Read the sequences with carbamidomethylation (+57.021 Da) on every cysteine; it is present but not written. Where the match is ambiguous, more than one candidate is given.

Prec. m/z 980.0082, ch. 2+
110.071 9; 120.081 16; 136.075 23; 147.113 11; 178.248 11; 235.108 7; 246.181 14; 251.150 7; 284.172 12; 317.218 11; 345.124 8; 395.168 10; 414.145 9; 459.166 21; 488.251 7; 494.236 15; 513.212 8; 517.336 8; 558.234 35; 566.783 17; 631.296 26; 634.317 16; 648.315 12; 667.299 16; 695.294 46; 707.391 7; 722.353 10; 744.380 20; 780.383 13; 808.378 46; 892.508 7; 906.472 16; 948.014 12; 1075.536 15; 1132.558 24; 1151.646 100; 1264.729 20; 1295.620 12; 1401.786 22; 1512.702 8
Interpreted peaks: {"147.113": "y1+ +K", "246.181": "y2+ +V", "317.218": "y3+ +A", "517.336": "y5+ +SL", "1151.646": "y11+", "1264.729": "y12+ +L", "1401.786": "y13+ +H", "345.124": "b3+ +[Delta:H(2)C(2)]-M[Oxidation]GN", "459.166": "b4+ +N", "558.234": "b5+ +V", "695.294": "b6+ +H", "808.378": "b7+ +L", "1075.536": "b10+ +PGL", "1132.558": "b11+ +G", "566.783": "b11++", "1295.620": "b12+ +Y", "648.315": "b12++", "395.168": "b4-CH4SO+", "494.236": "b5-CH4SO+", "631.296": "b6-CH4SO+", "744.380": "b7-CH4SO+", "1512.702": "b14-NH3+", "667.299": "a6+", "780.383": "a7+", "948.014": "parent-CH4SO++", "235.108": "FS internal", "251.150": "HL internal", "488.251": "PGLGY internal", "110.071": "immonium H", "120.081": "immonium F", "136.075": "immonium Y"}
Interpretation: [Delta:H(2)C(2)]-M[Oxidation]GNNVHLPGLGYFSLAVK
Estimated confidence: fairly confident
Bond coverage: 12 of 17 | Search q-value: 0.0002 | Neutral mass: 1958.002 Da | Residues whose order the peaks leave open: M1-N3, P8-L10, S14-L15

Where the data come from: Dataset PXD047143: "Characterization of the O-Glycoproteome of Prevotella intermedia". The sample comes from Prevotella intermedia ATCC 25611 = DSM 20706. Experimental condition: strain: ATCC 25611. Proteins were proteolysed with trypsin. Which instrument and fragmentation? Orbitrap Fusion Lumos and HCD.